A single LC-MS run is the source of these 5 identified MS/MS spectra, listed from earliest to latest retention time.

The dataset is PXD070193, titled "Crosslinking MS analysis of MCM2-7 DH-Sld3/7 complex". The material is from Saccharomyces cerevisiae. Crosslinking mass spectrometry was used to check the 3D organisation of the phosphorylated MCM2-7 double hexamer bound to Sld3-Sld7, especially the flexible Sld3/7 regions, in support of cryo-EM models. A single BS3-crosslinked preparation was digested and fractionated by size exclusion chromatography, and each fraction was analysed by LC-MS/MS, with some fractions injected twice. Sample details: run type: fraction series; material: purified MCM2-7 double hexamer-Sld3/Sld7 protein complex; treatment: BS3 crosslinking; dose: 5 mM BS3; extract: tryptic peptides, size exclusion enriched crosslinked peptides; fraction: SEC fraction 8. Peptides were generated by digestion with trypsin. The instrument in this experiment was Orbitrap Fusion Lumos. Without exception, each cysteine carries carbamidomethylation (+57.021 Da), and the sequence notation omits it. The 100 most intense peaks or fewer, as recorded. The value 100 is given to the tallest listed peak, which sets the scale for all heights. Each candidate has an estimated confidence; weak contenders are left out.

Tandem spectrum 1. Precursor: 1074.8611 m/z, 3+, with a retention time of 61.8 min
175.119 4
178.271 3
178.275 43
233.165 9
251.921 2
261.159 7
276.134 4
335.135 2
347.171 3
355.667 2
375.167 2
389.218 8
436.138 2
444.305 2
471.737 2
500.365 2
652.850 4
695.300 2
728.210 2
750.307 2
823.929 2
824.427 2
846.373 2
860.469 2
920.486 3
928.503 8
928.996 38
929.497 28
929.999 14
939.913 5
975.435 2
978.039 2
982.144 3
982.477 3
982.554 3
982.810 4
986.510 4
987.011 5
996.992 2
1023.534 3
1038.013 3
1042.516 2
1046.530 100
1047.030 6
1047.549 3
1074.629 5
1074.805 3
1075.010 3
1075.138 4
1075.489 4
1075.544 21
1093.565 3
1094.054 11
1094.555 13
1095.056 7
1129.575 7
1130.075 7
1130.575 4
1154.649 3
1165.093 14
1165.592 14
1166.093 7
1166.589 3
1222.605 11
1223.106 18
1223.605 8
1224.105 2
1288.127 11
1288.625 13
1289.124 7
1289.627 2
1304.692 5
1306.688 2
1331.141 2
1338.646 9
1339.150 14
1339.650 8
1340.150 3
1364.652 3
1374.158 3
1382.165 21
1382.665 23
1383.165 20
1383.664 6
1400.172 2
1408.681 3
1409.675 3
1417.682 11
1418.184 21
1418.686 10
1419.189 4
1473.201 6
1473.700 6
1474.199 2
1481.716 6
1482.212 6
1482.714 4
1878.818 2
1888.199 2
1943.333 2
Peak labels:
- 175.119: y1
- 233.165: a2
- 261.159: b2
- 276.134: FQ internal
- 347.171: FQA internal
- 389.218: b3
- 444.305: y3
- 652.850: y12²⁺
- 823.929: y16²⁺
- 824.427: y16²⁺ isotope
- 920.486: y18-NH3²⁺
- 928.996: y18²⁺
- 929.497: y18²⁺ isotope
- 929.999: y18²⁺ 2nd isotope
- 986.510: y19²⁺
- 987.011: y19²⁺ isotope
- 1094.054: y21²⁺
- 1094.555: y21²⁺ isotope
- 1095.056: y21²⁺ 2nd isotope
- 1129.575: y22²⁺
- 1130.075: y22²⁺ isotope
- 1130.575: y22²⁺ 2nd isotope
- 1165.093: y23²⁺
- 1165.592: y23²⁺ isotope
- 1166.093: y23²⁺ 2nd isotope
- 1166.589: y23²⁺ 3rd isotope
- 1222.605: y24²⁺
- 1223.106: y24²⁺ isotope
- 1223.605: y24²⁺ 2nd isotope
- 1224.105: y24²⁺ 3rd isotope
- 1288.127: y25²⁺
- 1288.625: y25²⁺ isotope
- 1289.124: y25²⁺ 2nd isotope
- 1289.627: y25²⁺ 3rd isotope
- 1304.692: y12
- 1338.646: y26²⁺
- 1339.150: y26²⁺ isotope
- 1339.650: y26²⁺ 2nd isotope
- 1340.150: y26²⁺ 3rd isotope
- 1382.165: y27²⁺
- 1382.665: y27²⁺ isotope
- 1383.165: y27²⁺ 2nd isotope
- 1383.664: y27²⁺ 3rd isotope
- 1408.681: y28-H2O²⁺
- 1417.682: y28²⁺
- 1418.184: y28²⁺ isotope
- 1418.686: y28²⁺ 2nd isotope
- 1419.189: y28²⁺ 3rd isotope
- 1473.201: y29-NH3²⁺
- 1473.700: y29-NH3²⁺ isotope
- 1474.199: y29-NH3²⁺ 2nd isotope
- 1481.716: y29²⁺
- 1482.212: y29²⁺ isotope
- 1482.714: y29²⁺ 2nd isotope
Putative IDs:
- LFQASTMDAASQDPIGGLN[Deamidated]QASGTSLSEIRR (probable)

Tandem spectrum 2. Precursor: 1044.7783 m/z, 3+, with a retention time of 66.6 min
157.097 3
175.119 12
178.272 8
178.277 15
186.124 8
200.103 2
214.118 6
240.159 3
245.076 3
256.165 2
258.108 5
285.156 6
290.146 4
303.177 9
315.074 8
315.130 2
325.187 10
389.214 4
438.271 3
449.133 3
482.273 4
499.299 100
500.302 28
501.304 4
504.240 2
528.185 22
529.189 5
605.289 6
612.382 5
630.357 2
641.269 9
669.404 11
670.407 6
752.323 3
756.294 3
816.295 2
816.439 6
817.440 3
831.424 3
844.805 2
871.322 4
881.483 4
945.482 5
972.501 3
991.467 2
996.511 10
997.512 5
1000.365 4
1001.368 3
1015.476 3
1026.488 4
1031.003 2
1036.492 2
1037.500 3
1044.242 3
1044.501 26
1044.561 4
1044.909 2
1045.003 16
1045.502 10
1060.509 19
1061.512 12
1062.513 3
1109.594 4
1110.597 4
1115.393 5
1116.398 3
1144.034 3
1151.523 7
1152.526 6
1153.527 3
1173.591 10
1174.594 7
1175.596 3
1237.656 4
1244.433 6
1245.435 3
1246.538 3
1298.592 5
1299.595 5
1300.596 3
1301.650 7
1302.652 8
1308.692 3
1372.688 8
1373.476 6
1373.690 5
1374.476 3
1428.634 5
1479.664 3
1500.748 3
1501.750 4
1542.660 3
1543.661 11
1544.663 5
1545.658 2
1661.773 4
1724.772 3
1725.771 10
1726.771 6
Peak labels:
- 175.119: y1
- 186.124: a2
- 200.103: AQ internal
- 214.118: b2
- 245.076: DE internal
- 258.108: EQ internal
- 285.156: b3
- 303.177: y2
- 315.074: AY[Phospho] internal
- 315.130: QEG internal
- 325.187: PVQ internal
- 438.271: LPVQ internal
- 449.133: DEM[Oxidation]G internal
- 482.273: y4-NH3
- 499.299: y4
- 500.302: y4 isotope
- 501.304: y4 2nd isotope
- 528.185: b4
- 529.189: b4 isotope
- 612.382: y5
- 641.269: b5
- 669.404: y6
- 670.407: y6 isotope
- 756.294: b6
- 816.439: y7
- 817.440: y7 isotope
- 871.322: b7
- 881.483: y8-CH4SO
- 945.482: y8
- 996.511: y9-CH4SO
- 997.512: y9-CH4SO isotope
- 1000.365: b8
- 1001.368: b8 isotope
- 1060.509: y9
- 1061.512: y9 isotope
- 1062.513: y9 2nd isotope
- 1109.594: y10-CH4SO
- 1110.597: y10-CH4SO isotope
- 1115.393: b9
- 1116.398: b9 isotope
- 1173.591: y10
- 1174.594: y10 isotope
- 1175.596: y10 2nd isotope
- 1237.656: y11-CH4SO
- 1244.433: b10
- 1245.435: b10 isotope
- 1301.650: y11
- 1302.652: y11 isotope
- 1308.692: y12-CH4SO
- 1372.688: y12
- 1373.476: b11
- 1373.690: y12 isotope
- 1374.476: b11 isotope
- 1500.748: y14
- 1501.750: y14 isotope
Putative IDs:
- NVAY[Phospho]IDDEDEEQEGAAQLDEM[Oxidation]GLPVQR picked at isotope +2 (secure)

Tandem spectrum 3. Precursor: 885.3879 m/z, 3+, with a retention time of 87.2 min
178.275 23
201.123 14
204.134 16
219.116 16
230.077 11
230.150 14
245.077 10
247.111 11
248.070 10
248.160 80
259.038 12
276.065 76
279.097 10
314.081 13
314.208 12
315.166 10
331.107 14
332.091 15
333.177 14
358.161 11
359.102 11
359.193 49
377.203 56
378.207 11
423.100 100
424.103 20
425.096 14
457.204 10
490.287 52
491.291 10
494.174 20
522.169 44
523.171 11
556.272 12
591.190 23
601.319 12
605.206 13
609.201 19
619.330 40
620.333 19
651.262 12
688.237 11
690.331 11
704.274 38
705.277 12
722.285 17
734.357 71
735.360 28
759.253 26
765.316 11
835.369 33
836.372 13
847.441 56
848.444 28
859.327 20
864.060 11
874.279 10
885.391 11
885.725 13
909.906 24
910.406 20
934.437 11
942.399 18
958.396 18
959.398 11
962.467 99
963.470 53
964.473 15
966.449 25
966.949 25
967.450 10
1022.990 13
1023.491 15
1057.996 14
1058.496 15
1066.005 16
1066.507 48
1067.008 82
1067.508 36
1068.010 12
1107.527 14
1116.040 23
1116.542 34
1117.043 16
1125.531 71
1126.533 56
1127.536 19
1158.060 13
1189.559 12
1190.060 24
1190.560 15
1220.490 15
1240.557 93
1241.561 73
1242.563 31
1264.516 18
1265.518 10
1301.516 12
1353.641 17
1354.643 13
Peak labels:
- 201.123: SL internal
- 219.116: M[Oxidation]V-CO internal
- 230.150: y2-H2O
- 245.077: DE internal
- 247.111: M[Oxidation]V internal
- 248.070: a2
- 248.160: y2
- 276.065: b2
- 279.097: DY internal
- 314.208: SLI internal
- 358.161: LDE internal
- 359.102: b3-CH4SO
- 359.193: y3-H2O
- 377.203: y3
- 378.207: y3 isotope
- 423.100: b3
- 424.103: b3 isotope
- 457.204: NNLD internal
- 490.287: y4
- 491.291: y4 isotope
- 494.174: a4
- 522.169: b4
- 523.171: b4 isotope
- 591.190: b5-H2O
- 601.319: y5-H2O
- 609.201: b5
- 619.330: y5
- 620.333: y5 isotope
- 704.274: b6-H2O
- 705.277: b6-H2O isotope
- 722.285: b6
- 734.357: y6
- 735.360: y6 isotope
- 835.369: b7
- 836.372: b7 isotope
- 847.441: y7
- 848.444: y7 isotope
- 885.391: prec³⁺
- 885.725: prec³⁺ isotope
- 934.437: b8
- 962.467: y8
- 963.470: y8 isotope
- 964.473: y8 2nd isotope
- 1057.996: y18-H2O²⁺
- 1058.496: y18-H2O²⁺ isotope
- 1107.527: y9-H2O
- 1125.531: y9
- 1126.533: y9 isotope
- 1127.536: y9 2nd isotope
- 1240.557: y10
- 1241.561: y10 isotope
- 1242.563: y10 2nd isotope
- 1301.516: b11
- 1353.641: y11
- 1354.643: y11 isotope
Putative IDs:
- DCM[Oxidation]VSLIVDNNLDYDLDEIETK and an aluminium ion in place of three protons (+23.958 Da), position not fixed by the fragments (probable)

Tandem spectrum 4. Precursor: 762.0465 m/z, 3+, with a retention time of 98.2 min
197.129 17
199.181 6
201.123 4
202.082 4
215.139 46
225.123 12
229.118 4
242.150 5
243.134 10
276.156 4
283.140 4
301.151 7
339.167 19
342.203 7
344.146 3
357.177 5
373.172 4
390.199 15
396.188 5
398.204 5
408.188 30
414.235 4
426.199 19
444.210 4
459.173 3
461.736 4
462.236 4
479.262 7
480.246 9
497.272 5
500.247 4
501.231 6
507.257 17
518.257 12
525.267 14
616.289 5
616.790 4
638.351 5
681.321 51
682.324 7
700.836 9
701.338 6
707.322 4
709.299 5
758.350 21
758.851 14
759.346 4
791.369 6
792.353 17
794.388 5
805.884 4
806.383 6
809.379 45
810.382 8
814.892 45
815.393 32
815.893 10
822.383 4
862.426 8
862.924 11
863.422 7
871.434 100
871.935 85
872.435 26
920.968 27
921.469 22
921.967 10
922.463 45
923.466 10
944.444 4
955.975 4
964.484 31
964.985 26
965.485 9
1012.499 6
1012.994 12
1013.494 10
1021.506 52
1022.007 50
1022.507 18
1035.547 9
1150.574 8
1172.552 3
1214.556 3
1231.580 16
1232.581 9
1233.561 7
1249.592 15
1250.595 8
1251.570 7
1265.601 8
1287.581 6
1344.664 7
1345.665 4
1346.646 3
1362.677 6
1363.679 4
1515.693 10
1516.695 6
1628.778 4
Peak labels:
- 201.123: ID-CO internal
- 202.082: NS internal
- 215.139: a2
- 225.123: b2-H2O
- 229.118: ID internal
- 242.150: LQ internal
- 243.134: b2
- 276.156: y2
- 283.140: NSV-H2O internal
- 301.151: NSV internal
- 339.167: b3-H2O
- 342.203: IID internal
- 357.177: b3
- 373.172: y3-NH3
- 390.199: y3
- 396.188: y6-H2O²⁺
- 414.235: LNSV internal
- 426.199: b4-H2O
- 444.210: b4
- 461.736: y7²⁺
- 462.236: y7²⁺ isotope
- 500.247: y4-H2O
- 501.231: y4-NH3
- 518.257: y4
- 525.267: b5-H2O
- 638.351: b6-H2O
- 681.321: y5
- 682.324: y5 isotope
- 700.836: y11²⁺
- 701.338: y11²⁺ isotope
- 758.350: y12²⁺
- 758.851: y12²⁺ isotope
- 759.346: y12²⁺ 2nd isotope
- 791.369: y6-H2O
- 792.353: y6-NH3
- 805.884: y13-H2O²⁺
- 806.383: y13-NH3²⁺
- 809.379: y6
- 810.382: y6 isotope
- 814.892: y13²⁺
- 815.393: y13²⁺ isotope
- 815.893: y13²⁺ 2nd isotope
- 862.426: y14-H2O²⁺
- 862.924: y14-NH3²⁺
- 863.422: y14-NH3²⁺ isotope
- 871.434: y14²⁺
- 871.935: y14²⁺ isotope
- 872.435: y14²⁺ 2nd isotope
- 920.968: y15²⁺
- 921.469: y15²⁺ isotope
- 921.967: y15²⁺ 2nd isotope
- 922.463: y7
- 923.466: y7 isotope
- 955.975: y16-NH3²⁺
- 964.484: y16²⁺
- 964.985: y16²⁺ isotope
- 965.485: y16²⁺ 2nd isotope
- 1012.499: y17-H2O²⁺
- 1012.994: y17-NH3²⁺
- 1013.494: y17-NH3²⁺ isotope
- 1021.506: y17²⁺
- 1022.007: y17²⁺ isotope
- 1022.507: y17²⁺ 2nd isotope
- 1035.547: y8
- 1150.574: y9
- 1231.580: b11-H2O
- 1232.581: b11-H2O isotope
- 1249.592: b11
- 1250.595: b11 isotope
- 1287.581: y10
- 1344.664: b12-H2O
- 1345.665: b12-H2O isotope
- 1362.677: b12
- 1363.679: b12 isotope
- 1515.693: y12
- 1516.695: y12 isotope
- 1628.778: y13
Putative IDs:
- ELNSVIIDLDDILQYQNEK + a sodium ion in place of a proton (+21.982 Da) (site open) (probable)

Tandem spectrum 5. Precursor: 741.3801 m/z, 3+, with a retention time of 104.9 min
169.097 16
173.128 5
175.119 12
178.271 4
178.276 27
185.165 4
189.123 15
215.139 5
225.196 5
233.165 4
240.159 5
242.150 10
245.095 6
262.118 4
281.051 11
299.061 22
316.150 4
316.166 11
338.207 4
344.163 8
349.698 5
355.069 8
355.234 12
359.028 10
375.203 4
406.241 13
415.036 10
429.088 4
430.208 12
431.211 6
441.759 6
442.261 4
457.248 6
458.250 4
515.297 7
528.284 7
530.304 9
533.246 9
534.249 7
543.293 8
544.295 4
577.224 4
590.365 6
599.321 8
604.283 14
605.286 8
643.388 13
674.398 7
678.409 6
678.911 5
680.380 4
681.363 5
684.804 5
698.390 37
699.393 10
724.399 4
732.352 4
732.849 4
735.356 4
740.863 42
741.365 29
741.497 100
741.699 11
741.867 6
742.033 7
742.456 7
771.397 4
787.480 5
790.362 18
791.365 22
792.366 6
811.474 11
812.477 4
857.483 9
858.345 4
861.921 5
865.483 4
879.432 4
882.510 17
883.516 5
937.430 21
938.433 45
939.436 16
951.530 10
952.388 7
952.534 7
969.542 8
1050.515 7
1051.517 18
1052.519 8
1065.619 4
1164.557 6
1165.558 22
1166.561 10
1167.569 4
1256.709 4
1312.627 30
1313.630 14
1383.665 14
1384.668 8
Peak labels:
- 189.123: y2
- 242.150: b2
- 338.207: b3-NH3
- 355.234: b3
- 599.321: b5
- 680.380: b6-H2O
- 681.363: b6-NH3
- 698.390: b6
- 699.393: b6 isotope
- 811.474: b7
- 812.477: b7 isotope
- 865.483: b8-NH3
- 882.510: b8
- 883.516: b8 isotope
- 951.530: b9-H2O
- 952.534: b9-H2O isotope
- 969.542: b9
Putative IDs:
- QLLPM[Oxidation]VLASIDENTDTYLVA (probable)